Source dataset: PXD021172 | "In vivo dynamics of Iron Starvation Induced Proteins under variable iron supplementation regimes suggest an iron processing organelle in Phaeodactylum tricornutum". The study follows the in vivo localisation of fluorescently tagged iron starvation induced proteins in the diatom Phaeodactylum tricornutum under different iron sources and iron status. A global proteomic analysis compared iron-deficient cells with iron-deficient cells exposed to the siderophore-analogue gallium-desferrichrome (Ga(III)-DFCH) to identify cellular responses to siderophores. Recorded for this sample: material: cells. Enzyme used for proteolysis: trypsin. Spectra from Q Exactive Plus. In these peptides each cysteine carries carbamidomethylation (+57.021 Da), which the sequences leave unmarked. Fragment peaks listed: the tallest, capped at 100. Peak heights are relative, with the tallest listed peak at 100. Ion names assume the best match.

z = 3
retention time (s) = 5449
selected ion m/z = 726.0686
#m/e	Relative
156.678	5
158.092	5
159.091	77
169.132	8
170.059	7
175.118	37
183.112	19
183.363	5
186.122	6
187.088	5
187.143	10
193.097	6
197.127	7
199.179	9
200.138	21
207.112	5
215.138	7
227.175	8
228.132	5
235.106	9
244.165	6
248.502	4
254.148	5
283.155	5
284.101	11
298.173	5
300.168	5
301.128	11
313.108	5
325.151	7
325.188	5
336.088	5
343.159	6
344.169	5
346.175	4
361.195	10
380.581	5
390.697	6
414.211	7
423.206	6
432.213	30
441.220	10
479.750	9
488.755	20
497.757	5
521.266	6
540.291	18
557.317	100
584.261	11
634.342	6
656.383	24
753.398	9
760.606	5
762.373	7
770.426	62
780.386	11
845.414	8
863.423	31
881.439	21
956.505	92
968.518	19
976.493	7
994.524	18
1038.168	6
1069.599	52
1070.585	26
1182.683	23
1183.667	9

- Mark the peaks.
  175.118 (y1) | 361.195 (y2) | 557.317 (y4) | 656.383 (y5) | 770.426 (y6) | 956.505 (y7) | 1069.599 (y8) | 1182.683 (y9) | 228.132 (b2) | 343.159 (b3) | 584.261 (b6) | 780.386 (b8) | 881.439 (b9) | 994.524 (b10) | 158.092 (y1-NH3) | 344.169 (y2-NH3) | 540.291 (y4-NH3) | 753.398 (y6-NH3) | 325.151 (b3-H2O) | 762.373 (b8-H2O) | 863.423 (b9-H2O) | 976.493 (b10-H2O) | 200.138 (a2) | 169.132 (int. PV-CO) | 187.143 (int. TI-CO) | 197.127 (int. PV) | 199.179 (int. IL-CO) | 215.138 (int. TI) | 227.175 (int. IL) | 254.148 (int. GPV) | 298.173 (int. PVT) | 300.168 (int. LW) | 301.128 (int. WN) | 414.211 (int. LWN) | 159.091 (Imm-W)

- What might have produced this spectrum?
  QVDPSGPVTILLWNVPVWR - 0.99